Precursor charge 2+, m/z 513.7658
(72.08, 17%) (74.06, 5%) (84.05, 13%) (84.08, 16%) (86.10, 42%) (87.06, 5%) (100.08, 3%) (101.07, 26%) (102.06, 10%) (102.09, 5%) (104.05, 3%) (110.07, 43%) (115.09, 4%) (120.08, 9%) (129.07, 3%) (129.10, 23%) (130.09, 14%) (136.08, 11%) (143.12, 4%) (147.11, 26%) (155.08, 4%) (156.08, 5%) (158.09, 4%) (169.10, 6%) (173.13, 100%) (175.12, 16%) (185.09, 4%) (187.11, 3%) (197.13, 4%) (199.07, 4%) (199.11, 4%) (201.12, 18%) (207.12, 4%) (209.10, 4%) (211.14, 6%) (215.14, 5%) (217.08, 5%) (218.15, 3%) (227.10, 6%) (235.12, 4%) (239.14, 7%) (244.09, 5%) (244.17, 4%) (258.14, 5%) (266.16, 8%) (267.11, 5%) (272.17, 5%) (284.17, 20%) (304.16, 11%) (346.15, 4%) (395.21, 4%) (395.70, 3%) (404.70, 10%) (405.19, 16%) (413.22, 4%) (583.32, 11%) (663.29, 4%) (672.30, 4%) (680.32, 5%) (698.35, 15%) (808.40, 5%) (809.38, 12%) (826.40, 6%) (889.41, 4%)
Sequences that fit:
- SLQDGLEHK (firm, 99%)
Calculated monoisotopic mass: 1025.5142 Da
Precursor error: +2.8 ppm
Intensity explained: 68%
Bond coverage: 6 of 8
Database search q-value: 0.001
Precursor neutral mass: 1025.517 Da
Annotation:
immonium E-H2O: 84.05
immonium K-NH3: 84.08
immonium L/I: 86.10
immonium Q: 101.07
immonium E: 102.06
immonium H: 110.07
y1-H2O: 129.10
y1-NH3: 130.09
y1: 147.11
a2: 173.13
b2: 201.12
internal QD: 244.09
y2-H2O: 266.16
internal EH: 267.11
y2: 284.17
y3-H2O: 395.21
y7-H2O²⁺: 404.70
y7-NH3²⁺: 405.19
y3: 413.22
y5: 583.32
y6: 698.35
y7-H2O: 808.40
y7-NH3: 809.38
y7: 826.40

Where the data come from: Species listed for the study: Caenorhabditis elegans and Homo sapiens. The digest was prepared with trypsin. MS/MS on Q Exactive HF, fragmentation by HCD.